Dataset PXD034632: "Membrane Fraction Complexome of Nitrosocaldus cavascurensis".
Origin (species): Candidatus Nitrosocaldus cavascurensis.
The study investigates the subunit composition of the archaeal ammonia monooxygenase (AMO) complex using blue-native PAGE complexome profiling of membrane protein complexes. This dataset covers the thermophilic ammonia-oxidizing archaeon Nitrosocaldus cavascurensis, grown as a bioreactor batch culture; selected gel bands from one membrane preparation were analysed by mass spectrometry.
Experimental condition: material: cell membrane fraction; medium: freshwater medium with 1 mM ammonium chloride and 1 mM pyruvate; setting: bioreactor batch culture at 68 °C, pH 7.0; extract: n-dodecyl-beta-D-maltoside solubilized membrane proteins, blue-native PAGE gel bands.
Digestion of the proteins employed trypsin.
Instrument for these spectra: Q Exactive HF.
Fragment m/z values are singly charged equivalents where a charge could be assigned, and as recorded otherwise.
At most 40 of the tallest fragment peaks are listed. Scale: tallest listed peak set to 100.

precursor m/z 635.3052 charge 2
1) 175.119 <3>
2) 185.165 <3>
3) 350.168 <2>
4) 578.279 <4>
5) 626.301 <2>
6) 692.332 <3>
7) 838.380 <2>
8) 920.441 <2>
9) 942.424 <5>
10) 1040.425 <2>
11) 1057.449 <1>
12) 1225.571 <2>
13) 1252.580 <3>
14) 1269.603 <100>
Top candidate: VIDLDQNTSSR with a sodium ion in place of a proton (+21.982 Da) (unlocalised)
Est. probability: 40%
Precursor neutral mass: 1268.596 Da
Peak labels: y1 175.119 | a2 185.165 | b3 350.168 | b5 578.279 | precursor-H2O(2+) 626.301 | y6 692.332 | y8 920.441 | y9-NH3 1040.425 | y9 1057.449 | precursor 1269.603